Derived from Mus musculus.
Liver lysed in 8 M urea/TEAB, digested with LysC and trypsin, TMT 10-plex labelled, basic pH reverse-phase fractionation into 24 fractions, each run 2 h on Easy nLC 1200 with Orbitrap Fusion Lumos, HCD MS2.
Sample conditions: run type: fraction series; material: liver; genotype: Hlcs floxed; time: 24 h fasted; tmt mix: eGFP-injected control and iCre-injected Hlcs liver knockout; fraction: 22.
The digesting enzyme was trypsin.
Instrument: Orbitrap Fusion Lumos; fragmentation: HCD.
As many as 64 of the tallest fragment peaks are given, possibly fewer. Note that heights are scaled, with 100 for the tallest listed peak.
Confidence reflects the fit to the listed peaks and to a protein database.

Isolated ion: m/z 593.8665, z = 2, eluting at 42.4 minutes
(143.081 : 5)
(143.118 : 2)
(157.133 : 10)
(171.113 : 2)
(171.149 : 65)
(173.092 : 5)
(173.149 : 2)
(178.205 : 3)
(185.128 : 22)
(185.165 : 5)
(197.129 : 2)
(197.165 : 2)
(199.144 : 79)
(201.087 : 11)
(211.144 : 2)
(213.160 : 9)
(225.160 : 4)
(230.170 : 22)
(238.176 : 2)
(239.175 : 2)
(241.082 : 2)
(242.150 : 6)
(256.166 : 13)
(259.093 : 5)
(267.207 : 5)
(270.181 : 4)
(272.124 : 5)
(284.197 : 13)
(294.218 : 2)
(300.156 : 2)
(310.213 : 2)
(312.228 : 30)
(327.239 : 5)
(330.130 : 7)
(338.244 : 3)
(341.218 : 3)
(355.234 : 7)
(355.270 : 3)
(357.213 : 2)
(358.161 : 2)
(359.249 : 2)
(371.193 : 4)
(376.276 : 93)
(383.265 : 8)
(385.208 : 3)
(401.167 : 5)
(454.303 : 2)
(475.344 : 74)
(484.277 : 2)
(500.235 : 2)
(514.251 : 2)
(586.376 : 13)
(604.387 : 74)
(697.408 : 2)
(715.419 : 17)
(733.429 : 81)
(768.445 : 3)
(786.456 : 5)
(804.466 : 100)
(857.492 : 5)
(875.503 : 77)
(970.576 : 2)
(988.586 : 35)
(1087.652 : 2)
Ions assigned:
376.276  y1
475.344  y2
604.387  y3
733.429  y4
804.466  y5
875.503  y6
988.586  y7
1087.652  y8
199.144  b2
312.228  b3
383.265  b4
454.303  b5
359.249  y1-NH3
586.376  y3-H2O
715.419  y4-H2O
786.456  y5-H2O
857.492  y6-H2O
970.576  y7-H2O
294.218  b3-H2O
171.149  a2
355.270  a4
143.081  int. AA
157.133  int. LA-CO
173.092  int. AE-CO
185.128  int. LA
185.165  int. VL-CO
201.087  int. AE
213.160  int. VL
241.082  int. EE-H2O
256.166  int. LAA
259.093  int. EE
272.124  int. AAE
284.197  int. VLA
330.130  int. AEE
355.234  int. VLAA
358.161  int. EEV
385.208  int. LAAE
401.167  int. AAEE
230.170  cleaved tag
Call: VVLAAEEVK[+229.1629], 99%
Modified residues: a TMT 6/10/11-plex tag on K9 | Precursor mass error: +1.1 ppm | Explained intensity: 93% | Backbone bonds with an ion: 8 of 8 | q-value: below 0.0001 | Order not fixed by the main ion series: none